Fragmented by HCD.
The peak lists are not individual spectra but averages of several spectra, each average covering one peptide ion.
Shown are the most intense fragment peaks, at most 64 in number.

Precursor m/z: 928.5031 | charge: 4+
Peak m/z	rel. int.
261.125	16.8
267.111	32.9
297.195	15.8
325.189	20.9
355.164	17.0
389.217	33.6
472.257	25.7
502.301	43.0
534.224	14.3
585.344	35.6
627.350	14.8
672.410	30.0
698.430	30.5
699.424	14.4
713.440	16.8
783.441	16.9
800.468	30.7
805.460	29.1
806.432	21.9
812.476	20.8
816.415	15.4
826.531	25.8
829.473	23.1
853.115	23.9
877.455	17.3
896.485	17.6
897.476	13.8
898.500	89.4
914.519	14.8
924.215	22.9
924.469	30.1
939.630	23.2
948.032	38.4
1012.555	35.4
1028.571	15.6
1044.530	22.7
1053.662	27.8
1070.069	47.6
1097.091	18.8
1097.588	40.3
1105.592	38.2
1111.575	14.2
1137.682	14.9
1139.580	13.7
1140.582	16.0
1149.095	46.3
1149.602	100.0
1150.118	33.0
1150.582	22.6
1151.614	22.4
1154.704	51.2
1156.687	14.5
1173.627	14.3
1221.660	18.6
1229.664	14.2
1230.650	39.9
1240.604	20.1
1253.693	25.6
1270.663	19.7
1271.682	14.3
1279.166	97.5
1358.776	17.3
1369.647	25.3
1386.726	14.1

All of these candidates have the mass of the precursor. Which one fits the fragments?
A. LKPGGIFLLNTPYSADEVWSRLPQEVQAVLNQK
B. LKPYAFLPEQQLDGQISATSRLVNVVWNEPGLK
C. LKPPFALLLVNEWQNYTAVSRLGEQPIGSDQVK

A fits best. b and y ion matches: 23 for A, 1 for B and 1 for C.

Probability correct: 99%
Annotation:
  389.22 y3+ +NQK
  502.30 y4+ +L
  672.41 y6+ +AV
  800.47 y7+ +Q
  1028.57 y9+ +EV
  1253.69 y11+ +PQ
  627.35 y11++
  805.46 y14++ +SRL
  898.50 y15++ +W
  948.03 y16++ +V
  1012.56 y17++ +E
  1070.07 y18++ +D
  1105.59 y19++ +A
  1149.10 y20++ +S
  1230.65 y21++ +Y
  1279.17 y22++ +P
  853.12 y22+++
  1386.73 y24++ +NT
  713.44 b7+
  826.53 b8+ +L
  1053.66 b10+ +LN
  1154.70 b11+ +T
  1229.66 b22++
  783.44 y7-NH3+
  1097.09 y19-NH3++
  1140.58 y20-NH3++
  1270.66 y22-NH3++
  1137.68 b11-NH3+
  261.13 internal PY
  325.19 internal PGGI
  355.16 internal PQE
  472.26 internal PGGIF
  534.22 internal PYSAD
  585.34 internal PGGIFL
  1097.59 y19-NH3++ isotope
  1149.60 y20++ isotope
  1150.12 y20++ 2nd isotope